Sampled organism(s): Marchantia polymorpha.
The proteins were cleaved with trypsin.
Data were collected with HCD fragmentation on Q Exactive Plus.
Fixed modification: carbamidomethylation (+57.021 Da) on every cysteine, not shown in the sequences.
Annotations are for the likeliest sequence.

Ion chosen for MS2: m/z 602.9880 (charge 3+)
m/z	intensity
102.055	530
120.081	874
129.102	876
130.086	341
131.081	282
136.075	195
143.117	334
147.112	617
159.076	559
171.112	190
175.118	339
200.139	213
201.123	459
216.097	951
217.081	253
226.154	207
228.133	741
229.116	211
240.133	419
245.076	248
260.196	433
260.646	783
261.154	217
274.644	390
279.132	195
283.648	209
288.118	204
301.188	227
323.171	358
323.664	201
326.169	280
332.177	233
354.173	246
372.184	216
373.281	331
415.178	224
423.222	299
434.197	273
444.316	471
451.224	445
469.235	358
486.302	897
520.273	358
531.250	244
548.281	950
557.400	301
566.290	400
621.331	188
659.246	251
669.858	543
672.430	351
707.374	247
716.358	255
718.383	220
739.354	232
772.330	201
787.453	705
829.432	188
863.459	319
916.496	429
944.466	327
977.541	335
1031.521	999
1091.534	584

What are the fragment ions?
* 147.112 = y1 +K
* 260.196 = y2 +L
* 373.281 = y3 +L
* 444.316 = y4 +A
* 557.400 = y5 +I
* 672.430 = y6 +D
* 787.453 = y7 +D
* 916.496 = y8 +E
* 1031.521 = y9 +D
* 621.331 = y11++ +PL
* 669.858 = y12++ +P
* 718.383 = y13++ +P
* 372.184 = b3 +EKN
* 469.235 = b4 +P
* 566.290 = b5 +P
* 283.648 = b5++
* 332.177 = b6++ +P
* 129.102 = y1-H2O
* 130.086 = y1-NH3
* 240.133 = b2-H2O
* 354.173 = b3-H2O
* 451.224 = b4-H2O
* 548.281 = b5-H2O
* 274.644 = b5-H2O++
* 323.171 = b6-H2O++
* 323.664 = b6-NH3++
* 102.055 = a1
* 201.123 = internal-LD-CO
* 217.081 = internal-DE-CO
* 229.116 = internal-LD
* 245.076 = internal-DE
* 326.169 = internal-PLD
* 415.178 = internal-DDIA
* 423.222 = internal-PPLD
* 520.273 = internal-PPPLD

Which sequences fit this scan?
EKNPPPLDEDDIALLK
Match probability: 0.99
Probably mixed in: TGGLADTVFDIDDPKNK/3 at m/z 602.64, with b2 159.076, b3 216.097, y2 261.154, y4 486.302, y6 716.358, y7 829.432, y8 944.466, y9 1091.534